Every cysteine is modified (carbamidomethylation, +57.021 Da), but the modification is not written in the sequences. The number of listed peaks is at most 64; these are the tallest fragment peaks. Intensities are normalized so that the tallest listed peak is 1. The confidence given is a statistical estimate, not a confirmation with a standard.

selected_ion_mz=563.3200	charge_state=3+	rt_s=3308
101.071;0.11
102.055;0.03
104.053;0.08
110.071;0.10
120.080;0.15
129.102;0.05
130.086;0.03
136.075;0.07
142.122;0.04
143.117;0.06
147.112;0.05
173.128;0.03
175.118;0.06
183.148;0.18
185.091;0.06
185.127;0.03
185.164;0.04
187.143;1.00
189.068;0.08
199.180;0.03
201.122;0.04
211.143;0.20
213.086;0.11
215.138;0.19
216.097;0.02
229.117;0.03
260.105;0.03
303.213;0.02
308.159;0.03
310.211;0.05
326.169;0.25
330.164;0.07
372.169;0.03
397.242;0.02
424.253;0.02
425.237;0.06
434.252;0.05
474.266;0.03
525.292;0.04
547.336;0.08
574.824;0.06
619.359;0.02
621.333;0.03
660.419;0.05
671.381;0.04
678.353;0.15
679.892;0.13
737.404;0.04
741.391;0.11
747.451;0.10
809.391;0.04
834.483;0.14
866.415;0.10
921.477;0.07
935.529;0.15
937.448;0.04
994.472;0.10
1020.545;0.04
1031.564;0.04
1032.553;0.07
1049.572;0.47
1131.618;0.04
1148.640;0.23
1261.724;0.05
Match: TLDPLVNTSSLIMRK
Certainty: 90%
Could also be: nothing close
Modifications: none
Calculated mass: 1686.9338 Da
Matched intensity: 73%
Cleavages seen: 13 of 14
From protein: Cytosolic carboxypeptidase 1 (AGTPBP1, Q9UPW5)
Residues: 310-324
Protein's organism: Homo sapiens
Order not fixed by the main ion series: T1-L2
Peak identities: 147.112: y1; 303.213: y2; 434.252: y3; 547.336: y4; 660.419: y5; 747.451: y6; 834.483: y7; 935.529: y8; 1049.572: y9; 525.292: y9^2+; 1148.640: y10; 574.824: y10^2+; 1261.724: y11; 679.892: y12^2+; 737.404: y13^2+; 215.138: b2; 330.164: b3; 129.102: y1-18; 130.086: y1-17; 1031.564: y9-18; 1032.553: y9-17; 1131.618: y10-17; 671.381: y12-17^2+; 187.143: a2; 173.128: int. SL-28; 183.148: int. PL-28; 185.091: int. DP-28; 201.122: int. SL; 211.143: int. PL; 213.086: int. DP; 216.097: int. NT; 229.117: int. LD; 310.211: int. PLV; 326.169: int. LDP; 424.253: int. PLVN; 425.237: int. DPLV; 104.053: immonium M

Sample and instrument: organism=Homo sapiens. The protease here was trypsin. The data were collected using HCD fragmentation.